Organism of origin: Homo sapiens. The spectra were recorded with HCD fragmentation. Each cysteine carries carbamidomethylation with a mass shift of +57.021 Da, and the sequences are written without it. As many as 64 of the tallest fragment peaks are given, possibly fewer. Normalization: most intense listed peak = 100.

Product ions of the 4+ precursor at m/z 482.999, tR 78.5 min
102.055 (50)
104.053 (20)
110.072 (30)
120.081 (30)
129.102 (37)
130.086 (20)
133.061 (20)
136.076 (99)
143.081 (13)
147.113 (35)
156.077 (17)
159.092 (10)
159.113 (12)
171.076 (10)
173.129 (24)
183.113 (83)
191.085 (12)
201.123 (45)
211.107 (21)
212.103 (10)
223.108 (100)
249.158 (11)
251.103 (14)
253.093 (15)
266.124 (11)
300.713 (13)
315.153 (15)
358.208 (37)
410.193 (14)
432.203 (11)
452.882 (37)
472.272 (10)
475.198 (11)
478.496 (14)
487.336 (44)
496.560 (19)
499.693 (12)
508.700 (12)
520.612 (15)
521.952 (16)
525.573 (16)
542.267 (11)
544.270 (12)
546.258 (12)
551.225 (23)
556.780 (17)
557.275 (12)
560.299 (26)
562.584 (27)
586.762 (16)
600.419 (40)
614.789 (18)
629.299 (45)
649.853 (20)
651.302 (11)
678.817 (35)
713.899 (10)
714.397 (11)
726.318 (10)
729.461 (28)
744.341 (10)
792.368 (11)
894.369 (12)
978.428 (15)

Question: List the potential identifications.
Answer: SYDHKPEDEVELARIK
Estimated probability: 99%

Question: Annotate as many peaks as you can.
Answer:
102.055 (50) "imm(E)"
104.053 (20) "n/a"
110.072 (30) "imm(H)"
120.081 (30) "n/a"
129.102 (37) "y1-H2O"
130.086 (20) "y1-NH3"
133.061 (20) "n/a"
136.076 (99) "imm(Y)"
143.081 (13) "n/a"
147.113 (35) "y1"
156.077 (17) "n/a"
159.092 (10) "n/a"
159.113 (12) "n/a"
171.076 (10) "n/a"
173.129 (24) "n/a"
183.113 (83) "n/a"
191.085 (12) "n/a"
201.123 (45) "n/a"
211.107 (21) "n/a"
212.103 (10) "n/a"
223.108 (100) "a2"
249.158 (11) "n/a"
251.103 (14) "b2"
253.093 (15) "n/a"
266.124 (11) "n/a"
300.713 (13) "y5++"
315.153 (15) "n/a"
358.208 (37) "y9+++"
410.193 (14) "n/a"
432.203 (11) "n/a"
452.882 (37) "n/a"
472.272 (10) "n/a"
475.198 (11) "n/a"
478.496 (14) "precursor-H2O++++"
487.336 (44) "y4"
496.560 (19) "n/a"
499.693 (12) "n/a"
508.700 (12) "n/a"
520.612 (15) "n/a"
521.952 (16) "y13+++"
525.573 (16) "n/a"
542.267 (11) "n/a"
544.270 (12) "n/a"
546.258 (12) "n/a"
551.225 (23) "b9++"
556.780 (17) "n/a"
557.275 (12) "b14+++"
560.299 (26) "y14+++"
562.584 (27) "n/a"
586.762 (16) "n/a"
600.419 (40) "y5"
614.789 (18) "n/a"
629.299 (45) "n/a"
649.853 (20) "y11++"
651.302 (11) "n/a"
678.817 (35) "n/a"
713.899 (10) "y12++"
714.397 (11) "y12++ M+1"
726.318 (10) "n/a"
729.461 (28) "y6"
744.341 (10) "n/a"
792.368 (11) "n/a"
894.369 (12) "n/a"
978.428 (15) "n/a"

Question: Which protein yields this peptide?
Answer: Protein phosphatase 1G (PPM1G, O15355), residues 363 to 378.

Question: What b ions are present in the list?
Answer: b2, b9 and b14.

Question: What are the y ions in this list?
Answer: y1, y4, y5, y6, y9, y11, y12, y13 and y14.

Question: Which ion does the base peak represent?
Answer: m/z 223.108: a2, the first 2 residues (SY), charge 1+, minus CO.